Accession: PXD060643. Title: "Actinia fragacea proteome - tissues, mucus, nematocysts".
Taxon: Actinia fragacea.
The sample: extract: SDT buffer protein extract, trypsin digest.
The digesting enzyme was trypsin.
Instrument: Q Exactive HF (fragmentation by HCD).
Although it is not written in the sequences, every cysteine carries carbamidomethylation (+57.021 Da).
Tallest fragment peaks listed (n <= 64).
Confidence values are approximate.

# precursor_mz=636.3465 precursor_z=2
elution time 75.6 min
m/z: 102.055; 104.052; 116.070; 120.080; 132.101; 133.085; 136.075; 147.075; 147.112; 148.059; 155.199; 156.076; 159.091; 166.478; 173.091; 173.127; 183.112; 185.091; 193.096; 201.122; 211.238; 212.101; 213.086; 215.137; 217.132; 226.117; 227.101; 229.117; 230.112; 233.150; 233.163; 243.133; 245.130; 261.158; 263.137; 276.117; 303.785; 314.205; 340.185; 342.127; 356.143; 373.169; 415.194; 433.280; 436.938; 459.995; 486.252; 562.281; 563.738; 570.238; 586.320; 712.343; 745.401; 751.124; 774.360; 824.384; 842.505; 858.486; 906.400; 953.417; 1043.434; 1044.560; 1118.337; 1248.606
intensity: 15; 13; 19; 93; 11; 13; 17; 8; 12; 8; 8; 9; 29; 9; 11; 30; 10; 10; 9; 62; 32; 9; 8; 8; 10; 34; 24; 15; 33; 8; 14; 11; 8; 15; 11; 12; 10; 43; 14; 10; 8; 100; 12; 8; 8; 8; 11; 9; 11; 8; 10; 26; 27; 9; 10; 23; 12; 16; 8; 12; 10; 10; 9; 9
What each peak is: y1 at 148.059 | y2 at 276.117 | y3 at 373.169 | y4 at 486.252 | y6 at 712.343 | b2 at 201.122 | b3 at 314.205 | y3-NH3 at 356.143 | b2-H2O at 183.112 | a2 at 173.127 | int. PEL at 340.185 | imm(E) at 102.055 | imm(F) at 120.080
Suggested sequence: SILFVPELPQE
ID confidence: 99%
Runners-up: none in contention
PTMs: none
Molecular formula: C60H94N12O18
Calculated mass: 1270.6809 Da
Precursor mass error: -1.9 ppm
Share of listed intensity explained: 39%
Bonds covered: 7 of 10
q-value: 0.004
Source protein: Xaa-Pro dipeptidase (LOC116293104, A0A6P8HKP6)
Residues: 92-102
Precursor neutral mass: 1270.678 Da
Peptide ends: one end was not made by the enzyme
Order not fixed by the main ion series: S1-I2, F4-V5, P6-E7